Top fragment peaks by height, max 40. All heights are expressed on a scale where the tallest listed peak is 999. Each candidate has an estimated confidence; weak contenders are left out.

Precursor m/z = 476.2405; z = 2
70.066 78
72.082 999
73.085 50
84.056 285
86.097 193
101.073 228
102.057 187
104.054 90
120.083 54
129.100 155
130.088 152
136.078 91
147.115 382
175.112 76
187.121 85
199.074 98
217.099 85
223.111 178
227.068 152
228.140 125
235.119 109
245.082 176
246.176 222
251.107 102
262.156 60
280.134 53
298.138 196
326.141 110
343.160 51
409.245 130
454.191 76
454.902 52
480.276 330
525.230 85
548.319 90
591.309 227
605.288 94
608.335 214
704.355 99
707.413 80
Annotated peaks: 147.115 -> y1, 409.245 -> y3, 480.276 -> y4, 608.335 -> y5, 707.413 -> y6, 130.088 -> y1-NH3, 591.309 -> y5-NH3, 227.068 -> b2-H2O, 326.141 -> b3-H2O, 454.191 -> b4-H2O, 525.230 -> b5-H2O, 343.160 -> internal DVQ, 72.082 -> imm V, 136.078 -> imm Y, 73.085 -> imm V 13C
Rank 1: EDVQAYVK
P(correct): 0.99
PTMs: none; Molecular formula: C42H66N10O15; Calculated mass: 950.4709 Da; Intensity explained: 50%; Species: Escherichia coli; Measured neutral mass: 950.466 Da; Residues whose order the peaks leave open: E1-D2, Y6-V7

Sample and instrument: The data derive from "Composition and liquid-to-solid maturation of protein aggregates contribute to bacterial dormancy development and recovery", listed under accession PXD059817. Origin (species): Escherichia coli. Protease: trypsin. These spectra were measured on Q Exactive HF.